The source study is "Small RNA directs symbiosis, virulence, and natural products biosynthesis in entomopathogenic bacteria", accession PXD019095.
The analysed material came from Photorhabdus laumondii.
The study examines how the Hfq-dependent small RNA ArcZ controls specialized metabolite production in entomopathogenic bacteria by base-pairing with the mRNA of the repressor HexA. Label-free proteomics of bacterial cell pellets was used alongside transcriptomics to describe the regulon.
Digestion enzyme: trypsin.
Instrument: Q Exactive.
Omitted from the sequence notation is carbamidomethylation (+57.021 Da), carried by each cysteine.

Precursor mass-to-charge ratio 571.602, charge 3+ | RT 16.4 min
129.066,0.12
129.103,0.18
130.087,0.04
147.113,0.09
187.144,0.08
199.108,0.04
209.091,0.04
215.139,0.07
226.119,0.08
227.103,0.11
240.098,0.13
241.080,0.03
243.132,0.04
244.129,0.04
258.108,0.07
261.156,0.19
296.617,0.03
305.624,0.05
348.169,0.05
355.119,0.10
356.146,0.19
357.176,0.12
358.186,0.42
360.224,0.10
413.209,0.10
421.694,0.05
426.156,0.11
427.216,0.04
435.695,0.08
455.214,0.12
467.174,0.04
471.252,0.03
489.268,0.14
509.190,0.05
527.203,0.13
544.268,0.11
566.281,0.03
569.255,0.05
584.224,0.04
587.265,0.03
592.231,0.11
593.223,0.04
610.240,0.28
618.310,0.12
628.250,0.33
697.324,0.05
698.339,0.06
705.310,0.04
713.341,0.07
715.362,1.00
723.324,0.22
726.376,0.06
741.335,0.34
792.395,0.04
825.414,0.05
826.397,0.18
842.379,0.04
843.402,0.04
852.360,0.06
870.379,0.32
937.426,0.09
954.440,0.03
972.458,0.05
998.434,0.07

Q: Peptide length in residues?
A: It contains 15 residues.

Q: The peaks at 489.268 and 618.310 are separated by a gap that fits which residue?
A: A difference of 129.042 is observed; it matches glutamate (E), residue mass 129.043.

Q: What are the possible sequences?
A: CGHATTLEQPEEVNK
Confidence in the match: firm
Also possible: n/a

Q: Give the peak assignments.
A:
  147.113 y1 +K
  261.156 y2 +N
  360.224 y3 +V
  489.268 y4 +E
  618.310 y5 +E
  715.362 y6 +P
  358.186 y6^2
  972.458 y8 +EQ
  355.119 b3 +CGH
  426.156 b4 +A
  527.203 b5 +T
  628.250 b6 +T
  741.335 b7 +L
  870.379 b8 +E
  435.695 b8^2
  998.434 b9 +Q
  129.103 y1-18
  130.087 y1-17
  244.129 y2-17
  471.252 y4-18
  698.339 y6-17
  825.414 y7-18
  826.397 y7-17
  413.209 y7-18^2
  509.190 b5-18
  610.240 b6-18
  305.624 b6-18^2
  723.324 b7-18
  852.360 b8-18
  713.341 a7
  842.379 a8
  187.144 int TL-28
  199.108 int PE-28
  209.091 int PE-18
  215.139 int TL
  226.119 int QP
  227.103 int PE
  240.098 int EQ-18
  243.132 int LE
  258.108 int EQ
  356.146 int PEE
  455.214 int PEEV
  569.255 int PEEVN

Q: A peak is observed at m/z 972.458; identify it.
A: mz=972.458; ion=y8; description=the last 8 residues (EQPEEVNK), charge 1+

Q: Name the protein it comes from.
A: Alpha/beta fold hydrolase (GPY51_00740, A0A6L9JI64), residues 208 to 222.